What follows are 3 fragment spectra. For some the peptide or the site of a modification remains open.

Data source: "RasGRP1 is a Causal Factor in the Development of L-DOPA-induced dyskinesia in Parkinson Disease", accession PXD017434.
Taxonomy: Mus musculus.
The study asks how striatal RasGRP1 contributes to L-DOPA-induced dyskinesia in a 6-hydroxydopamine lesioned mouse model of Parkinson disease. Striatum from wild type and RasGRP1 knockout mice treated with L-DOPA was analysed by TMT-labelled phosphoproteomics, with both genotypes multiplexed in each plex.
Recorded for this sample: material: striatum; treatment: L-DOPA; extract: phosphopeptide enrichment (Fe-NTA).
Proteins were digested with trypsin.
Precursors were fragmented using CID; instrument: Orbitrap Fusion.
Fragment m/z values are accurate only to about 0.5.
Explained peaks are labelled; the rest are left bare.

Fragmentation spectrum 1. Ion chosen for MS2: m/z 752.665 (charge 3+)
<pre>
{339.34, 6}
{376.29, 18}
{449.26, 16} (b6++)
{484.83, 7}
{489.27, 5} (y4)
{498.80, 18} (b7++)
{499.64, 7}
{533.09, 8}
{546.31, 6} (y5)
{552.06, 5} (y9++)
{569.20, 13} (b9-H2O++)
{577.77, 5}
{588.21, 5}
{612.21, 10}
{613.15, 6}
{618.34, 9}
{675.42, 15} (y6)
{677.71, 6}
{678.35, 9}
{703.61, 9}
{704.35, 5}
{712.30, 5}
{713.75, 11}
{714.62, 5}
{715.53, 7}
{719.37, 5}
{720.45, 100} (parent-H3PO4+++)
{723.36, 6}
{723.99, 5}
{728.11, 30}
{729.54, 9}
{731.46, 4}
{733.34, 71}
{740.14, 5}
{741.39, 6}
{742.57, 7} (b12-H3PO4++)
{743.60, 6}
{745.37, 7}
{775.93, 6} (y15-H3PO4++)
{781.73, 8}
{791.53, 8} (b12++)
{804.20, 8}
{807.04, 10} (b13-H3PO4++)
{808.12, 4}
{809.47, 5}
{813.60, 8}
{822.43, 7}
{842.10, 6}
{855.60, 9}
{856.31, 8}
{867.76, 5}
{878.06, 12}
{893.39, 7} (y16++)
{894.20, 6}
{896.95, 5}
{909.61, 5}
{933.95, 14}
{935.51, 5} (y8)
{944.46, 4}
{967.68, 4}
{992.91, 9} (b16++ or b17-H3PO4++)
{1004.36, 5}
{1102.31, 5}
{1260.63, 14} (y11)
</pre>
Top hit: [TMT6plex]-LQHSMAVSAS[Phospho]MEEGGC[Carbamidomethyl]PR
Assignment confidence: 0.80
Other candidates: [TMT6plex]-LQHSMAVS[Phospho]ASMEEGGC[Carbamidomethyl]PR - 0.15
Source protein: Capping protein inhibiting regulator of actin like (Cracdl, E9Q3M9)

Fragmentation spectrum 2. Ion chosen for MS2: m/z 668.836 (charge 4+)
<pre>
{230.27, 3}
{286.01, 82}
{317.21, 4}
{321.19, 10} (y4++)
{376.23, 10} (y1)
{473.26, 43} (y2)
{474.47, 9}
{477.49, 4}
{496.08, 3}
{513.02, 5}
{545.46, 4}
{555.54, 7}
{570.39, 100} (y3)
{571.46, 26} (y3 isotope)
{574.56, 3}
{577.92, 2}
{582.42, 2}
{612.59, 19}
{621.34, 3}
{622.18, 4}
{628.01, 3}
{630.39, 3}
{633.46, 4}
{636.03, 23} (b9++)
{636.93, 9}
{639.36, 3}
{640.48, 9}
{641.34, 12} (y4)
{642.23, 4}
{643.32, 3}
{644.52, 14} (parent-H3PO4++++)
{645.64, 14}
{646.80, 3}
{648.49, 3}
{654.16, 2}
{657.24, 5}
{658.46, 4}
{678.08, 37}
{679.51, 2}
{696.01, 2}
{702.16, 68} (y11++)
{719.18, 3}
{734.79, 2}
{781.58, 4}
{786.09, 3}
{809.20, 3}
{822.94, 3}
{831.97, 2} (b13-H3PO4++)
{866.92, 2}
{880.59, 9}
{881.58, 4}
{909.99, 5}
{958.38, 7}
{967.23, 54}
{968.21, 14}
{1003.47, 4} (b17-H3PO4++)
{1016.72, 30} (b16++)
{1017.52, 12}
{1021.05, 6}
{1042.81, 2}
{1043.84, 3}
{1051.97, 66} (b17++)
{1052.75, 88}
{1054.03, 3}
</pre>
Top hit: [TMT6plex]-IMAPPERDMS[Phospho]PPEGDVAPPK[TMT6plex]
Assignment confidence: 0.99
Molecular formula: C108[13C]8H189N26[15N]2O37PS2
Source protein: Capping protein inhibiting regulator of actin like (Cracdl, E9Q3M9)

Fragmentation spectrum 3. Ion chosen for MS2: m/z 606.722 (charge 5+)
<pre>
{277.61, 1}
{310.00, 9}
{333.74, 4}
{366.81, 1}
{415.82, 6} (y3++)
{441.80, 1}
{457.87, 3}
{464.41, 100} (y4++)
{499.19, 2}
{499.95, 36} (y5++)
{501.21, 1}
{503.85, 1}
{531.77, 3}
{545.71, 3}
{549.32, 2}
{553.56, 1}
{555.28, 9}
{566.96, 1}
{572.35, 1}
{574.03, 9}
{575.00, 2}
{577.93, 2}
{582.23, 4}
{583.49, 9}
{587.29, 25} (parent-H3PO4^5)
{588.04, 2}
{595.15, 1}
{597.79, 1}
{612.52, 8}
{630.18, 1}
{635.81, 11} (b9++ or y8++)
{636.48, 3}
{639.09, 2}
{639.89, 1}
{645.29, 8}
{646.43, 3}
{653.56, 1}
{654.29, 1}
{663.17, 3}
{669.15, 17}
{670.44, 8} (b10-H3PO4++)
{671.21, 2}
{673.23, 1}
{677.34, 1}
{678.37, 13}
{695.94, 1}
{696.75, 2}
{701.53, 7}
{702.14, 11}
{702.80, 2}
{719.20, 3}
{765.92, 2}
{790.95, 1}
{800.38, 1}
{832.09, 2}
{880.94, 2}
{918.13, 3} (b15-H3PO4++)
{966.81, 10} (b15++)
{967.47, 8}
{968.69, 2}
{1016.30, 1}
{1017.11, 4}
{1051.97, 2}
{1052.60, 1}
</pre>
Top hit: [TMT6plex]-IMAPPERDMS[Phospho]PPEGDVAPPK[TMT6plex]K[TMT6plex]
Assignment confidence: 0.99
Molecular formula: C122[13C]12H221N29[15N]3O40PS2
Source protein: Capping protein inhibiting regulator of actin like (Cracdl, E9Q3M9)